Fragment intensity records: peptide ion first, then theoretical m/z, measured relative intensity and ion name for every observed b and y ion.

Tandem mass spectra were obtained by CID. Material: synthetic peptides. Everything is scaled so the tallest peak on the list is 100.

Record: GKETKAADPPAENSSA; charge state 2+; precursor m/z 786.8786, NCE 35
    Masse 544.309 Int. 2 <b5>
    Masse 598.301 Int. 2 <b12++>
    Masse 615.346 Int. 2 <b6>
    Masse 629.799 Int. 2 <y13++>
    Masse 655.323 Int. 4 <b13++>
    Masse 675.294 Int. 3 <y7>
    Masse 686.383 Int. 8 <b7>
    Masse 694.320 Int. 2 <y14++>
    Masse 698.839 Int. 9 <b14++>
    Masse 742.355 Int. 5 <b15++>
    Masse 772.347 Int. 100 <y8>
    Masse 801.410 Int. 79 <b8>
    Masse 887.374 Int. 6 <y9>
    Masse 958.411 Int. 10 <y10>
    Masse 1029.448 Int. 3 <y11>
    Masse 1066.553 Int. 3 <b11>
    Masse 1195.595 Int. 2 <b12>
    Masse 1258.591 Int. 1 <y13>

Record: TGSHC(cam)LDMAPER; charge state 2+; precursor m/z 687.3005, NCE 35
    Masse 304.162 Int. 2 <y2>
    Masse 383.167 Int. 15 <b4>
    Masse 401.214 Int. 52 <y3>
    Masse 416.205 Int. 1 <y7++>
    Masse 472.251 Int. 34 <y4>
    Masse 487.197 Int. 1 <b9++>
    Masse 496.220 Int. 3 <y8++>
    Masse 535.723 Int. 1 <b10++>
    Masse 543.198 Int. 23 <b5>
    Masse 564.750 Int. 100 <y9++>
    Masse 600.245 Int. 3 <b11++>
    Masse 603.292 Int. 91 <y5>
    Masse 608.266 Int. 36 <y10++>
    Masse 636.777 Int. 11 <y11++>
    Masse 656.282 Int. 32 <b6>
    Masse 718.319 Int. 37 <y6>
    Masse 771.309 Int. 61 <b7>
    Masse 831.403 Int. 53 <y7>
    Masse 902.349 Int. 19 <b8>
    Masse 973.387 Int. 48 <b9>
    Masse 991.434 Int. 63 <y8>
    Masse 1070.439 Int. 1 <b10>
    Masse 1128.492 Int. 5 <y9>
    Masse 1199.482 Int. 8 <b11>
    Masse 1215.525 Int. 1 <y10>

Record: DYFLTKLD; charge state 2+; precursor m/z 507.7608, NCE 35
    Masse 247.129 Int. 17 <y2>
    Masse 279.098 Int. 37 <b2>
    Masse 295.181 Int. 39 <y5++>
    Masse 368.716 Int. 10 <y6++>
    Masse 375.224 Int. 17 <y3>
    Masse 384.700 Int. 5 <b6++>
    Masse 426.166 Int. 41 <b3>
    Masse 441.242 Int. 25 <b7++>
    Masse 450.247 Int. 5 <y7++>
    Masse 476.271 Int. 59 <y4>
    Masse 539.250 Int. 21 <b4>
    Masse 589.356 Int. 55 <y5>
    Masse 640.298 Int. 17 <b5>
    Masse 736.424 Int. 100 <y6>
    Masse 768.393 Int. 21 <b6>
    Masse 881.477 Int. 36 <b7>

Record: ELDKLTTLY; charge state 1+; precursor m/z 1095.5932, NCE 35
    Masse 486.256 Int. 5 <b4>
    Masse 599.340 Int. 15 <b5>
    Masse 610.345 Int. 2 <y5>
    Masse 700.388 Int. 16 <b6>
    Masse 738.440 Int. 6 <y6>
    Masse 801.435 Int. 17 <b7>
    Masse 853.467 Int. 4 <y7>
    Masse 914.519 Int. 100 <b8>
    Masse 966.551 Int. 1 <y8>

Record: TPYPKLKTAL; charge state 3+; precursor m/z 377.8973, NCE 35
    Masse 132.102 Int. 3 <y1>
    Masse 199.108 Int. 4 <b2>
    Masse 273.186 Int. 6 <y5++>
    Masse 294.163 Int. 3 <b5++>
    Masse 337.234 Int. 2 <y6++>
    Masse 350.705 Int. 2 <b6++>
    Masse 385.760 Int. 6 <y7++>
    Masse 414.753 Int. 1 <b7++>
    Masse 432.282 Int. 3 <y4>
    Masse 459.224 Int. 2 <b4>
    Masse 465.276 Int. 1 <b8++>
    Masse 467.292 Int. 27 <y8++>
    Masse 500.795 Int. 10 <b9++>
    Masse 515.818 Int. 100 <y9++>
    Masse 545.366 Int. 5 <y5>
    Masse 587.319 Int. 3 <b5>
    Masse 770.513 Int. 8 <y7>

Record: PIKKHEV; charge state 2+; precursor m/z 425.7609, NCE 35
    Masse 211.144 Int. 29 <b2>
    Masse 234.171 Int. 1 <b4++>
    Masse 247.129 Int. 19 <y2>
    Masse 320.692 Int. 4 <y5++>
    Masse 339.239 Int. 20 <b3>
    Masse 367.221 Int. 84 <b6++>
    Masse 377.235 Int. 20 <y6++>
    Masse 384.188 Int. 42 <y3>
    Masse 467.334 Int. 17 <b4>
    Masse 512.283 Int. 22 <y4>
    Masse 604.393 Int. 7 <b5>
    Masse 640.378 Int. 100 <y5>
    Masse 753.462 Int. 17 <y6>

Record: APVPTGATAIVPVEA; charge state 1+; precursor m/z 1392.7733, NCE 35
    Masse 523.287 Int. 2 <b6>
    Masse 594.325 Int. 7 <b7>
    Masse 695.372 Int. 5 <b8>
    Masse 766.409 Int. 7 <b9>
    Masse 879.493 Int. 28 <b10>
    Masse 978.562 Int. 100 <b11>
    Masse 1075.615 Int. 2 <b12>
    Masse 1125.615 Int. 12 <y12>
    Masse 1174.683 Int. 10 <b13>
    Masse 1303.726 Int. 21 <b14>
    Masse 1321.736 Int. 2 <y14>

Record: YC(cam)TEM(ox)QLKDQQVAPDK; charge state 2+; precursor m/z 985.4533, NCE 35
    Masse 359.193 Int. 100 <y3>
    Masse 430.230 Int. 64 <y4>
    Masse 529.298 Int. 18 <y5>
    Masse 657.357 Int. 9 <y6>
    Masse 708.861 Int. 27 <y12++>
    Masse 721.308 Int. 18 <b11++>
    Masse 770.842 Int. 27 <b12++>
    Masse 785.415 Int. 45 <y7>
    Masse 823.906 Int. 45 <y14++>
    Masse 829.286 Int. 36 <b6>
    Masse 900.442 Int. 45 <y8>
    Masse 903.922 Int. 55 <y15++>
    Masse 912.401 Int. 45 <b15++>
    Masse 942.370 Int. 36 <b7>
    Masse 1028.537 Int. 64 <y9>
    Masse 1070.464 Int. 18 <b8>
    Masse 1141.621 Int. 18 <y10>
    Masse 1185.491 Int. 91 <b9>
    Masse 1269.680 Int. 27 <y11>
    Masse 1540.677 Int. 45 <b12>
    Masse 1611.714 Int. 82 <b13>

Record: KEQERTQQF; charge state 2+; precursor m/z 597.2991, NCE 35
    Masse 258.145 Int. 4 <b2>
    Masse 294.145 Int. 12 <y2>
    Masse 386.203 Int. 9 <b3>
    Masse 386.701 Int. 5 <b6++>
    Masse 404.701 Int. 5 <y6++>
    Masse 450.730 Int. 21 <b7++>
    Masse 515.246 Int. 100 <b4>
    Masse 671.347 Int. 20 <b5>
    Masse 679.352 Int. 25 <y5>
    Masse 772.395 Int. 12 <b6>
    Masse 808.395 Int. 27 <y6>
    Masse 900.453 Int. 46 <b7>
    Masse 936.453 Int. 54 <y7>
    Masse 1028.512 Int. 4 <b8>
    Masse 1065.496 Int. 75 <y8>

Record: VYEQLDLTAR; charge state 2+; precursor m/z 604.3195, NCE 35
    Masse 175.119 Int. 1 <y1>
    Masse 246.156 Int. 13 <y2>
    Masse 263.139 Int. 29 <b2>
    Masse 347.204 Int. 37 <y3>
    Masse 392.182 Int. 14 <b3>
    Masse 408.732 Int. 3 <y7++>
    Masse 460.288 Int. 26 <y4>
    Masse 473.254 Int. 17 <y8++>
    Masse 520.240 Int. 13 <b4>
    Masse 554.785 Int. 21 <y9++>
    Masse 575.315 Int. 70 <y5>
    Masse 633.324 Int. 30 <b5>
    Masse 688.399 Int. 45 <y6>
    Masse 748.351 Int. 12 <b6>
    Masse 816.457 Int. 51 <y7>
    Masse 861.435 Int. 17 <b7>
    Masse 945.500 Int. 100 <y8>
    Masse 962.483 Int. 8 <b8>
    Masse 1033.520 Int. 4 <b9>
    Masse 1108.563 Int. 5 <y9>

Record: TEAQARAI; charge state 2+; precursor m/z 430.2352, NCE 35
    Masse 132.102 Int. 2 <y1>
    Masse 203.139 Int. 31 <y2>
    Masse 231.098 Int. 59 <b2>
    Masse 302.135 Int. 14 <b3>
    Masse 315.190 Int. 6 <y6++>
    Masse 329.169 Int. 3 <b6++>
    Masse 359.240 Int. 10 <y3>
    Masse 364.688 Int. 11 <b7++>
    Masse 379.711 Int. 1 <y7++>
    Masse 501.230 Int. 3 <b5>
    Masse 558.336 Int. 22 <y5>
    Masse 629.373 Int. 100 <y6>
    Masse 657.331 Int. 10 <b6>
    Masse 728.369 Int. 7 <b7>

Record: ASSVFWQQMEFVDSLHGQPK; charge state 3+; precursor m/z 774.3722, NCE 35
    Masse 345.177 Int. 2 <b4>
    Masse 429.246 Int. 2 <y4>
    Masse 492.245 Int. 2 <b5>
    Masse 564.296 Int. 2 <y10++>
    Masse 566.305 Int. 1 <y5>
    Masse 628.817 Int. 2 <y11++>
    Masse 678.325 Int. 2 <b6>
    Masse 679.389 Int. 1 <y6>
    Masse 694.337 Int. 5 <y12++>
    Masse 758.367 Int. 11 <y13++>
    Masse 766.421 Int. 1 <y7>
    Masse 822.396 Int. 23 <y14++>
    Masse 881.448 Int. 1 <y8>
    Masse 915.436 Int. 70 <y15++>
    Masse 980.516 Int. 2 <y9>
    Masse 988.970 Int. 100 <y16++>
    Masse 1038.504 Int. 10 <y17++>
    Masse 1039.475 Int. 4 <b18++>
    Masse 1082.020 Int. 12 <y18++>